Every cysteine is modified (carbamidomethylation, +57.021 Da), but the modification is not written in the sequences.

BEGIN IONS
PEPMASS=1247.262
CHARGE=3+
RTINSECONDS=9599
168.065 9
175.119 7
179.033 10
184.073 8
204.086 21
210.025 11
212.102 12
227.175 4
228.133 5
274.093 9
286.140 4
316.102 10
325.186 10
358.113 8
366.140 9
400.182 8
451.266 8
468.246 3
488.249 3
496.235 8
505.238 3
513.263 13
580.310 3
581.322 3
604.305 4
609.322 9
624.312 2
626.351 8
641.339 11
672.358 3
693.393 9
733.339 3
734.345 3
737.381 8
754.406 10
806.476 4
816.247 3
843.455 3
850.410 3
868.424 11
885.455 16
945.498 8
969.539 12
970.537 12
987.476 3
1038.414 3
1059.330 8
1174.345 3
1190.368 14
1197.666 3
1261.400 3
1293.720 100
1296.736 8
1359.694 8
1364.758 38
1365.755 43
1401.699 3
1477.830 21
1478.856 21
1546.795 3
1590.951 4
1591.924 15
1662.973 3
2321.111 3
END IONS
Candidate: RPSGLLLVLANSTSQYLR, glycosylated (about 1752 Da of glycan, composition uncertain) (prob. 0.90)
Observed mass: 3738.764 Da
Ions assigned:
  168.065 HexNAc-2H2O oxonium
  175.119 y1+
  204.086 HexNAc oxonium
  274.093 NeuAc-H2O oxonium
  366.140 HexHexNAc oxonium
  451.266 y3+
  626.351 y11++
  1197.666 Y2++
  1359.694 Y4++
  1364.758 y12+
  1365.755 y12+ iso1
  1477.830 y13+
  1590.951 y14+

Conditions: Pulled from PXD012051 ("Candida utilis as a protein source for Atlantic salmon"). In terms of species, the sample is from Salmo salar. Sample conditions: material: blood plasma. Digestion: trypsin. The instrument was Q Exactive.